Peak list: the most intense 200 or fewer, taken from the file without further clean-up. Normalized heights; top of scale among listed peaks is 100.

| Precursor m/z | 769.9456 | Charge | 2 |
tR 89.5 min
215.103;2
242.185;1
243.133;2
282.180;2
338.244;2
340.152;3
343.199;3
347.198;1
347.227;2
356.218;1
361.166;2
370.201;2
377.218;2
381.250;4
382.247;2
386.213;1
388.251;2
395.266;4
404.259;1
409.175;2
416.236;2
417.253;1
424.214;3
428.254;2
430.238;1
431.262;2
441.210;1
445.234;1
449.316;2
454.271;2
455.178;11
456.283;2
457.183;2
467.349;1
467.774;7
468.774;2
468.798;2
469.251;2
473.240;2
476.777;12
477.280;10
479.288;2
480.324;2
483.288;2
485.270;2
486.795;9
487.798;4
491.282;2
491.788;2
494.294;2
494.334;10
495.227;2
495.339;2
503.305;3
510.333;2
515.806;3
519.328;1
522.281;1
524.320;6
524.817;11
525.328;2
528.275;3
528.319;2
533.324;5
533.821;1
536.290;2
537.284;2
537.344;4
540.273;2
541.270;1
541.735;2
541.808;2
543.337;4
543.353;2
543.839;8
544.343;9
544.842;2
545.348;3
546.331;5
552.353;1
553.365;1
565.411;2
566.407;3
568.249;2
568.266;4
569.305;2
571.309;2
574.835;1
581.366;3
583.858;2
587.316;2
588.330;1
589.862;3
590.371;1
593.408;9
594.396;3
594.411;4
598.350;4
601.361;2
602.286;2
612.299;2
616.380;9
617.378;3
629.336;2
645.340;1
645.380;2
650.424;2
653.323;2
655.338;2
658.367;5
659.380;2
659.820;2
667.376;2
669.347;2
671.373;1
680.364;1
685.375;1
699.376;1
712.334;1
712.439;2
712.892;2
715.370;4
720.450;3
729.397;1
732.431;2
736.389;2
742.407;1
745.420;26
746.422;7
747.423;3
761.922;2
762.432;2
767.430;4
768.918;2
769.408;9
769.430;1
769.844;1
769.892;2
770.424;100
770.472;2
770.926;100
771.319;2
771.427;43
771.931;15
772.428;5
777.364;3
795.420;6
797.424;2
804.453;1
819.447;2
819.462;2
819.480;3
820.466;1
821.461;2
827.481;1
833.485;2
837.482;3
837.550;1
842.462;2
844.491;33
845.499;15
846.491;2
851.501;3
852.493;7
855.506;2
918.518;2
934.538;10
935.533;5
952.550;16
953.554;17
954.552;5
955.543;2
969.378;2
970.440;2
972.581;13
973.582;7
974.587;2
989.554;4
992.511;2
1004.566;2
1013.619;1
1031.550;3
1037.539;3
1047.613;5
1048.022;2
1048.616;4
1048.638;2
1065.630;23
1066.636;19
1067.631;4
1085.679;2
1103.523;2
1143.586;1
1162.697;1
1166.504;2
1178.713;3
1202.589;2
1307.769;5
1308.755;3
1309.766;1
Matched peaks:
ion	m/z
b4	395.266
b5 +V	494.334
b6 +V	593.408
b7 +G	650.424
b9 +SN	851.501
b10 +T	952.550
b11 +I	1065.630
b12 +I	1178.713
b13 +E	1307.769
y2-NH3	215.103
b9-H2O	833.485
b10-H2O	934.538
b11-H2O	1047.613
a6	565.411
int. PLA	282.180
int. VVGS	343.199
int. IIE	356.218
int. PLAV	381.250
int. PLAVVG	537.344
b5 isotope	495.339
b6 isotope	594.411
b10-H2O isotope	935.533
b10 isotope	953.554
b10 2nd isotope	954.552
b11-H2O isotope	1048.616
b11 isotope	1066.636
b11 2nd isotope	1067.631
ID: LPLAVVGSNTIIEVN
Conf.: almost certain, 99%
Also possible: -
Mods: none
Chemical formula: C69H119N17O22
Calculated mass: 1537.8716 Da
Matched intensity: 18%
Bonds covered: 9 of 14
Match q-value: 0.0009
Source protein: Septin-7 (SEPTIN7, Q16181)
Position in protein: 244-258
Measured neutral mass: 1537.877 Da
Cleavage: one end was not made by the enzyme
Stretches of unproven order: L1-A4, S8-N9, V14-N15

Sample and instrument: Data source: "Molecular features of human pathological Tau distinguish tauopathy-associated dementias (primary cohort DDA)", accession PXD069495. Taxonomy: Homo sapiens. The sample: material: cerebral cortex; clinical group: Alzheimer disease; extract: sarkosyl-insoluble fraction. Protein cleavage by trypsin. The spectra were recorded on timsTOF Pro.